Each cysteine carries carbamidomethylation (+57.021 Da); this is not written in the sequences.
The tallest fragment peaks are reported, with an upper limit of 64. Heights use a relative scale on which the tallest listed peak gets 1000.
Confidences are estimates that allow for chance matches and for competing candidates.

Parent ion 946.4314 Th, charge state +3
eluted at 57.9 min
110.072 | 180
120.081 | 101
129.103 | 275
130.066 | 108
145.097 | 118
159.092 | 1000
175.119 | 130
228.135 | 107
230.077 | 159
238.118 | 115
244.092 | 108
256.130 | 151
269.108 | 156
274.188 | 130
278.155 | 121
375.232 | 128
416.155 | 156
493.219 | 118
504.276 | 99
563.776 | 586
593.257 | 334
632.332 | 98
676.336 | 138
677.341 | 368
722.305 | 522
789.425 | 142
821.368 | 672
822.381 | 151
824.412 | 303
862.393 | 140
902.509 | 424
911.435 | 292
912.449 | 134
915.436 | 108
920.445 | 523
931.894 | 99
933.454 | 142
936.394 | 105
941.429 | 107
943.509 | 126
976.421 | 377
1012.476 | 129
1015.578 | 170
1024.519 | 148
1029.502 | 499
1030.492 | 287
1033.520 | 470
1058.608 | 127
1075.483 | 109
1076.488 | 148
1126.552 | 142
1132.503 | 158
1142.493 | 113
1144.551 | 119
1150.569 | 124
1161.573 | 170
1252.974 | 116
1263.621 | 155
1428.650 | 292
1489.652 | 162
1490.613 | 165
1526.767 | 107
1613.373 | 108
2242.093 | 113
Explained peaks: immonium H at 110.072; y1-H2O at 129.103; immonium W at 159.092; int. GGD at 230.077; int. GDA at 244.092; b2 at 269.108; y2 at 278.155; y5 at 593.257; y6 at 722.305; y7 at 821.368; y8 at 920.445; b8 at 976.421; y9 at 1033.520; b9 at 1075.483; b10 at 1132.503; y10-NH3 at 1144.551; y10 at 1161.573; b14 at 1490.613
Putative IDs:
  HMTYSLQDVGGDAN[Deamidated]WQLVVEEGEMK	0.98
Modified residues: deamidation on N14 | Molecular formula: C122H185N31O43S2 | Precursor mass error: +1.4 ppm | Bond coverage: 12 of 24 | Observed mass: 2836.272 Da | Stretches of unproven order: H1-M2, T3-D8, G11-N14, E21-E23, M24-K25

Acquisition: The specimen is from Homo sapiens. The experiment used HCD for fragmentation.